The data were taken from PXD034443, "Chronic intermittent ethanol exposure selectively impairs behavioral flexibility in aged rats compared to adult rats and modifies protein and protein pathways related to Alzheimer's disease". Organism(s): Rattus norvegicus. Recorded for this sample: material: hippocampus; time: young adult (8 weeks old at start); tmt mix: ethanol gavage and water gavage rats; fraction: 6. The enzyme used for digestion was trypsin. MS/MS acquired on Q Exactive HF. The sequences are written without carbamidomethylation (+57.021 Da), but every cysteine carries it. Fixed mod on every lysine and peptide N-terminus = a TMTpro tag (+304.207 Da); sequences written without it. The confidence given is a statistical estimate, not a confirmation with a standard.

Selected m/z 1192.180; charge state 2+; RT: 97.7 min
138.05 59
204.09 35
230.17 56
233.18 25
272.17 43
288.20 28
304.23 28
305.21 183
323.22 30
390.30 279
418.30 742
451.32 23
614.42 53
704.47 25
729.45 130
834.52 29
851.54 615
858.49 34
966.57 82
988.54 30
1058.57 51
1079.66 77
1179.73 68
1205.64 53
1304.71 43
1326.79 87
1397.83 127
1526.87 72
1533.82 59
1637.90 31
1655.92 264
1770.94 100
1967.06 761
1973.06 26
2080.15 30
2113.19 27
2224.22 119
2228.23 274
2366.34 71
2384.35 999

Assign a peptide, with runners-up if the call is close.
LPVDEEAFVIDFKPR (high, 99%)

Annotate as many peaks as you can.
* 272.17 = y2
* 704.47 = y3
* 851.54 = y4
* 966.57 = y5
* 1079.66 = y6
* 418.30 = b1
* 614.42 = b3
* 729.45 = b4
* 858.49 = b5
* 1058.57 = b7
* 1205.64 = b8
* 1304.71 = b9
* 834.52 = y4-NH3
* 1637.90 = y11-NH3
* 390.30 = a1
* 305.21 = tag ion